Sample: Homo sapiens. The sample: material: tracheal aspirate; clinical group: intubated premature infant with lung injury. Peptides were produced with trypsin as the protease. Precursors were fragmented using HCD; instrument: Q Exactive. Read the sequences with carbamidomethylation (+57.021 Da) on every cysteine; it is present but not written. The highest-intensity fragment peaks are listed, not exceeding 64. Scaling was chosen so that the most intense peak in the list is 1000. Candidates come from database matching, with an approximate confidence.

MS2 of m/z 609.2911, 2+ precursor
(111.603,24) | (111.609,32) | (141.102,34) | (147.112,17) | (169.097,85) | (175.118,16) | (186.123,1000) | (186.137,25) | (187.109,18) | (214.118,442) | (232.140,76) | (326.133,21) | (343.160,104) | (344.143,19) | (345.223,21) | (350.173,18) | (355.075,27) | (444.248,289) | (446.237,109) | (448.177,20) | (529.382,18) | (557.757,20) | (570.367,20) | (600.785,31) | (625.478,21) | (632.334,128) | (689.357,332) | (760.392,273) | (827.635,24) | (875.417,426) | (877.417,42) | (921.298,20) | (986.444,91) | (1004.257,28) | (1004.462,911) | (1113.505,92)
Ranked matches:
1. NVEDAGGETLGR: confident, 99%
PTMs: none; Elemental formula: C48H80N16O21; Monoisotopic mass: 1216.5684 Da; Precursor error: -0.6 ppm; Explained intensity: 79%; Measured neutral mass: 1216.568 Da; Termini: one end was not made by the enzyme; Residues whose order the peaks leave open: N1-V2, G7-T9
Annotation: y1 at 175.12, a2 at 186.12, b2 at 214.12, y2 at 232.14, b3-NH3 at 326.13, b3 at 343.16, int(VED) at 344.14, y3 at 345.22, y6 at 632.33, y7 at 689.36, y8 at 760.39, y9 at 875.42, b10 at 986.44, y10 at 1004.46